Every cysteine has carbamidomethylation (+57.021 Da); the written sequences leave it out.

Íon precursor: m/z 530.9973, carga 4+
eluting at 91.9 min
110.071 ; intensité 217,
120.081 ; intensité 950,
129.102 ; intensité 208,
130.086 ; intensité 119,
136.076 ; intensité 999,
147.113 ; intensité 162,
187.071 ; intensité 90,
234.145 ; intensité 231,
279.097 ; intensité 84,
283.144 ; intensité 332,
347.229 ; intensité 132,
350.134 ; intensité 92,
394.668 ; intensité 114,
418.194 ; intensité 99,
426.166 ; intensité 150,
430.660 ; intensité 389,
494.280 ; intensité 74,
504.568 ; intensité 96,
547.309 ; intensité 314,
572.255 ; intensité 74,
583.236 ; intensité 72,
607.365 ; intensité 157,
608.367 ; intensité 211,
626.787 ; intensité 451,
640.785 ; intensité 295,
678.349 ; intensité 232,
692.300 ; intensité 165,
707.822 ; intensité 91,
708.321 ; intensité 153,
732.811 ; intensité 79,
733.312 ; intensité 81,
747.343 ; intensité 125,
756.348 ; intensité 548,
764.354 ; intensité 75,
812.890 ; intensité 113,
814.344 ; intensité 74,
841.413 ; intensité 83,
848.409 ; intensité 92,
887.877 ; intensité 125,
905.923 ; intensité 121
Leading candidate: FYDALPDIVAHYMAEISK with a calcium ion in place of two protons (+37.947 Da); the site is not settled 90%
Measured neutral mass: 2119.960 Da
Peak identities:
y1: 147.113
y2: 234.145
y3: 347.229
y5: 547.309
y6: 678.349
y7: 841.413
y12^2: 707.822
y13^2: 756.348
y13^3: 504.568
y14^2: 812.890
y15^2: 848.409
y16^2: 905.923
b3: 426.166
b11^2: 640.785
b15^2: 887.877
y1-H2O: 129.102
y1-NH3: 130.086
y13-H2O^2: 747.343
b14-H2O^2: 814.344
a2: 283.144
int DA: 187.071
int YD: 279.097
int YDA: 350.134
imm H: 110.071
imm F: 120.081
imm Y: 136.076
y12^2 iso1: 708.321

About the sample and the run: The study's record names Sulfurospirillum multivorans and Sulfurospirillum cavolei NBRC 109482. The proteins underwent trypsin digestion. How were the spectra acquired? On Orbitrap Fusion, using HCD.